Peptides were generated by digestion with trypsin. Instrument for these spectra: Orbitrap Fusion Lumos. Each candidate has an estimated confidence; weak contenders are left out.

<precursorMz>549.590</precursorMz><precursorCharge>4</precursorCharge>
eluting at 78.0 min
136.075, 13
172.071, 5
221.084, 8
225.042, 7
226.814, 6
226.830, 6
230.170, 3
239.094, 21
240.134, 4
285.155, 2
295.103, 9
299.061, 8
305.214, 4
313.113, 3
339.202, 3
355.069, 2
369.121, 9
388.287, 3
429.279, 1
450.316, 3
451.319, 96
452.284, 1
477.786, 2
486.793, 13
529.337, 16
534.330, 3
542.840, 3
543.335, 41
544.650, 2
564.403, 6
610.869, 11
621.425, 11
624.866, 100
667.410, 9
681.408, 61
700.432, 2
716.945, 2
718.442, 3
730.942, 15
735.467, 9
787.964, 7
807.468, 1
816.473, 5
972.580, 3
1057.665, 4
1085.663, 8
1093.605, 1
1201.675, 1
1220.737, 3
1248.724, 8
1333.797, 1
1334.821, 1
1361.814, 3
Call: [TMTpro]-ERVPVSIYLVNGIK[TMTpro]
Match probability: 0.99
Mods: a TMTpro tag on the N-terminus and a TMTpro tag on K14
Matched intensity: 74%
Bond coverage: 8 of 13
Observed mass: 2194.331 Da
Residues the ladder does not order: E1-S6
Annotation: 451.32 is y_1, 564.40 is y_2, 621.43 is y_3, 735.47 is y_4, 972.58 is b_6, 486.79 is b_6^2+, 1085.66 is b_7, 543.34 is b_7^2+, 1248.72 is b_8, 624.87 is b_8^2+, 1361.81 is b_9, 681.41 is b_9^2+, 730.94 is b_10^2+, 787.96 is b_11^2+, 816.47 is b_12^2+, 718.44 is y_4-NH3, 477.79 is b_6-H2O^2+, 534.33 is b_7-H2O^2+, 807.47 is b_12-H2O^2+, 1057.67 is a_7, 1220.74 is a_8, 172.07 is int NG, 285.16 is int NGI, 136.08 is imm Y, 305.21 is cleaved tag